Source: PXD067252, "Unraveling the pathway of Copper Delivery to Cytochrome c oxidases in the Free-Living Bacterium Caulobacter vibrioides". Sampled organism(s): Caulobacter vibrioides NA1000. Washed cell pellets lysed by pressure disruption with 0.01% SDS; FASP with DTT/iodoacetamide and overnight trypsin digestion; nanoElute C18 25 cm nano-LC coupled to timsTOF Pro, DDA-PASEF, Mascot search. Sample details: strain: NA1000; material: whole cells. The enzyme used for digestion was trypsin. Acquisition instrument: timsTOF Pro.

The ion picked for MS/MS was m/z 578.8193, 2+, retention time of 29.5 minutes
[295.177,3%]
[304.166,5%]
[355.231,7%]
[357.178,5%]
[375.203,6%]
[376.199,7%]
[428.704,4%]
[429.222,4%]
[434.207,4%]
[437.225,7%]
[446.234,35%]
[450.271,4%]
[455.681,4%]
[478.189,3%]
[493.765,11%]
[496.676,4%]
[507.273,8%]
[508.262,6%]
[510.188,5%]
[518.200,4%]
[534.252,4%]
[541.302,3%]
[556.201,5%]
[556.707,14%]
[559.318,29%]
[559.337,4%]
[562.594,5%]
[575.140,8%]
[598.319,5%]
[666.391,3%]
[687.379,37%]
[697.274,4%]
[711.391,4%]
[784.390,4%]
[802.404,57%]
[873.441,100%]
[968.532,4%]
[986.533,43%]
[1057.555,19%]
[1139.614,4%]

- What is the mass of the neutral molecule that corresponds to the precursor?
  It is 1155.624 Da, since (m/z − 1.00728) × 2 gives that value.

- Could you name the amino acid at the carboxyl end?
  Arginine (R).

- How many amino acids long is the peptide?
  11 residues long.

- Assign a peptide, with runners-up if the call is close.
  VAIADQIAAER
Conf.: secure

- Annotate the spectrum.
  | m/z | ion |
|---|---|
| 873.441 | y8 |
| 802.404 | y7 |
| 986.533 | y9 |
| 687.379 | y6 |
| 446.234 | y4 |
| 559.318 | y5 |
| 1057.555 | y10 |
| 493.765 | y9^2 |
| 355.231 | b4 |
| 437.225 | y8^2 |
| 375.203 | y3 |
| 304.166 | y2 |
| 598.319 | b6 |
| 357.178 | DQI internal |
| 428.704 | y8-NH3^2 |
| 784.390 | y7-H2O |
| 541.302 | y5-H2O |